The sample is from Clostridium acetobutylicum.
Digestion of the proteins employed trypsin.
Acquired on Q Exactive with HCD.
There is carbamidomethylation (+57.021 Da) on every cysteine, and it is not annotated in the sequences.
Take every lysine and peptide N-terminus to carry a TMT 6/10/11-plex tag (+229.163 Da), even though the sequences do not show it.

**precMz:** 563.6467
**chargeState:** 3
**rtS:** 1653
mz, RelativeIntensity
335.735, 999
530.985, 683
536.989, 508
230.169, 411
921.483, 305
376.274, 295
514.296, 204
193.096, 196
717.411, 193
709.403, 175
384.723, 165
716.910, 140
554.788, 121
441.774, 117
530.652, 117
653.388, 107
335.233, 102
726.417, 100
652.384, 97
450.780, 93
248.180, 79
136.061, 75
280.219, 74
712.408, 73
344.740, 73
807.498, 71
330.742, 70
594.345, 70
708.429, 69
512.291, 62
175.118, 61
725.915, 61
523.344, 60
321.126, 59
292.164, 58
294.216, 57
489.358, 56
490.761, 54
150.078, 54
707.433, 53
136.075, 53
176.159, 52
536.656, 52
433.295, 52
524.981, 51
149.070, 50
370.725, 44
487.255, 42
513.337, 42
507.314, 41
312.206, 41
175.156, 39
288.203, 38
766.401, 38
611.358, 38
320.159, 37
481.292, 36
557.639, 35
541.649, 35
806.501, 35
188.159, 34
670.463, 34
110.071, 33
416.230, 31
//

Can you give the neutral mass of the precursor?
It comes to 1687.918 Da, via (m/z − 1.00728) × 3.

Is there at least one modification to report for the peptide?
Yes, the peptide carries phosphorylation on T2.

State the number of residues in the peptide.
It has 8 residues.

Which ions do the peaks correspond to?
230.17 [cleaved tag] | 294.22 [b1 2+] | 335.74 [b2-H3PO4 2+] | 376.27 [y1] | 384.72 [b2 2+] | 441.77 [b4-H3PO4 2+] | 490.76 [b4 2+] | 523.34 [y2] | 530.99 [precursor-H3PO4 3+] | 557.64 [precursor-H2O 3+] | 652.38 [y3] | 670.46 [b2-H3PO4] | 709.40 [y4] | 921.48 [y6]

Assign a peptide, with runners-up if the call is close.
KT[Phospho]PDGEFK
Assignment confidence: 99%

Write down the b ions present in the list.
b1, b2 and b4.

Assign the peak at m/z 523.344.
The annotation at m/z 523.344 is y2, which stands for the last 2 residues (FK), charge 1+.